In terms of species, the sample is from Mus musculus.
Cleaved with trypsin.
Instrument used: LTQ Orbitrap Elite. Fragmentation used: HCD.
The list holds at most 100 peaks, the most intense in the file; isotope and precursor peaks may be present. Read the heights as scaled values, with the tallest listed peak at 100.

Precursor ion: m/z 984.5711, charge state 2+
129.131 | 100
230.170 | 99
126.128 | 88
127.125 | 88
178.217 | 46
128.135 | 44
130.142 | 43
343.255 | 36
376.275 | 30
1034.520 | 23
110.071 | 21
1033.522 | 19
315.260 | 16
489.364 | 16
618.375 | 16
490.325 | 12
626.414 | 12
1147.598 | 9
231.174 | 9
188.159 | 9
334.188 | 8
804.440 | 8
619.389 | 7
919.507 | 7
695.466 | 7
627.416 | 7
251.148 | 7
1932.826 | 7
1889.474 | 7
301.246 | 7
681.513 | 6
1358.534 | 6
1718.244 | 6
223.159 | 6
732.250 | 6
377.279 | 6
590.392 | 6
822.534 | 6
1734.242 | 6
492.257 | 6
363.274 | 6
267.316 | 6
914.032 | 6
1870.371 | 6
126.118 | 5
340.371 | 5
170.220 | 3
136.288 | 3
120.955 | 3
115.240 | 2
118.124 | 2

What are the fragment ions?
110.071 is immonium H | 126.118 is reporter ion | 126.128 is reporter ion | 127.125 is reporter ion | 128.135 is reporter ion | 129.131 is reporter ion | 130.142 is reporter ion | 230.170 is intact tag | 231.174 is intact tag+i | 315.260 is a1 | 334.188 is int. PVH | 343.255 is b1 | 376.275 is y1 | 377.279 is y1+i | 489.364 is y2 | 490.325 is b2 | 590.392 is a3 | 618.375 is b3 | 626.414 is y3 | 627.416 is y3+i | 804.440 is b5 | 822.534 is y5 | 1033.522 is b7 | 1034.520 is b7+i

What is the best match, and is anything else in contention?
[TMT6plex]-LFQADNDLPVHLK[TMT6plex] - near certain, 99%